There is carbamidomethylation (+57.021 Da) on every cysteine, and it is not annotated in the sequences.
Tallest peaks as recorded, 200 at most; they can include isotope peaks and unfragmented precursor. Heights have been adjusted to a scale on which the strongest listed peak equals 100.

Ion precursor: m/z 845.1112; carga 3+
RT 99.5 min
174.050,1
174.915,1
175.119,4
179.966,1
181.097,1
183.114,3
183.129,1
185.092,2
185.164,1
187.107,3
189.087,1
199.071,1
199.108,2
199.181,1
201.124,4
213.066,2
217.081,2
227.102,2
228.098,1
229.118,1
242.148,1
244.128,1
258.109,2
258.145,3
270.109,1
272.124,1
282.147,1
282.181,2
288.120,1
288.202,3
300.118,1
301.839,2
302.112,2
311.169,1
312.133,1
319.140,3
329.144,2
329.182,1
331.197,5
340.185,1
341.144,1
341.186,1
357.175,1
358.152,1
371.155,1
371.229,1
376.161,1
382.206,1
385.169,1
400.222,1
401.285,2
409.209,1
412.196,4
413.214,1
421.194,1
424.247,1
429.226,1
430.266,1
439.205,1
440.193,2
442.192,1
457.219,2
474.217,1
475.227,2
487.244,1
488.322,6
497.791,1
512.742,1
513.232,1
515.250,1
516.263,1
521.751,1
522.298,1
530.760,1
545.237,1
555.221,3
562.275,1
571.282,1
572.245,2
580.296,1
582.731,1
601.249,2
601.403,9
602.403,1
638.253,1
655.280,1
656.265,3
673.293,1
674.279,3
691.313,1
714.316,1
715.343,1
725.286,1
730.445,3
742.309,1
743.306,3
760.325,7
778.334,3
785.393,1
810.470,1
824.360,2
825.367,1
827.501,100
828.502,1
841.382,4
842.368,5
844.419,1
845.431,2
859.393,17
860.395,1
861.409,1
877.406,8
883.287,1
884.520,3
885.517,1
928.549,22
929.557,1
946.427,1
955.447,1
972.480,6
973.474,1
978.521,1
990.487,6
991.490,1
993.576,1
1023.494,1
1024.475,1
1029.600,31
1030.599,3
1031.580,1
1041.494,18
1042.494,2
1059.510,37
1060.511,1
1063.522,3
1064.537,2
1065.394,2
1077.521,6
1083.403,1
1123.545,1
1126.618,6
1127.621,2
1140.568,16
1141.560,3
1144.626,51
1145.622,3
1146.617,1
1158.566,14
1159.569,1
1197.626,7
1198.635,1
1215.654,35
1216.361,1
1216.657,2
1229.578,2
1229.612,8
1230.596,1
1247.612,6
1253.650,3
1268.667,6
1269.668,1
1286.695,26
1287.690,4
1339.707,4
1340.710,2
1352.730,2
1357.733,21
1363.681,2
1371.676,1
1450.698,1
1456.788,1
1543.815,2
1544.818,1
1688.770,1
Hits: {"QW[+3.9949]GVDTSVLSVAAADTTPELSILR": 0.90}
Modified residues: oxidation to kynurenine on W2
Formula: C110H181N29O39
Precursor error: +1.8 ppm
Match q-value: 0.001
Protein: glucokinase (SMACR_01265, A0A8S8ZXR2)
Measured neutral mass: 2532.312 Da
Annotated peaks: y1 at 175.119; int. TP-H2O at 181.097; int. LS-H2O at 183.114; int. SV at 187.107; int. TS at 189.087; int. DT-H2O at 199.071; int. TP at 199.108; int. LS at 201.124; int. DT at 217.081; int. PE at 227.102; int. VAA at 242.148; int. AAD at 258.109; int. SVA at 258.145; int. ADT-H2O at 270.109; int. GVD at 272.124; int. ADT at 288.120; y2 at 288.202; b2-NH3 at 302.112; b2 at 319.140; int. AAAD at 329.144; int. SVAA at 329.182; int. PEL at 340.185; int. PEL isotope at 341.186; b3-H2O at 358.152; int. LSVA at 371.229; b3 at 376.161; y3 at 401.285; b4-H2O at 457.219; b4 at 475.227; y4 at 488.322; b5-H2O at 572.245; y5 at 601.403; y5 isotope at 602.403; b6-H2O at 673.293; b6-NH3 at 674.279; b6 at 691.313; y6 at 730.445; b7-H2O at 760.325; b7 at 778.334; y7-NH3 at 810.470; y7 at 827.501; y7 isotope at 828.502; b8-H2O at 859.393; b8-H2O isotope at 860.395; b8 at 877.406; y8 at 928.549; y8 isotope at 929.557; b9-H2O at 972.480; b9 at 990.487; b9 isotope at 991.490; y9 at 1029.600; y9 isotope at 1030.599; b10-H2O at 1059.510; b10-H2O isotope at 1060.511; b10 at 1077.521; y10-H2O at 1126.618; y10-H2O isotope at 1127.621; y10 at 1144.626; y10 isotope at 1145.622; y10 2nd isotope at 1146.617; b11-H2O at 1158.566; b11-H2O isotope at 1159.569; y11 at 1215.654; y11 isotope at 1216.657; b12-H2O at 1229.612; b12-NH3 at 1230.596; b12 at 1247.612; y12-H2O at 1268.667; y12-H2O isotope at 1269.668; y12 at 1286.695; y12 isotope at 1287.690; y13-H2O at 1339.707; y13-H2O isotope at 1340.710; y13 at 1357.733; b14-H2O at 1371.676; y14 at 1456.788; y15 at 1543.815; y15 isotope at 1544.818

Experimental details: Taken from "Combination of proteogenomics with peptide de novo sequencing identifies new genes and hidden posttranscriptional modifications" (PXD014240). Sample species: Sordaria macrospora. Recorded for this sample: strain: R19027 (wild type); genotype: wild type; genome: PRJNA391581; material: mycelium; time: 7 days; medium: BMM liquid medium; method: trypsin digestion, pH 8. Peptides were generated by digestion with trypsin.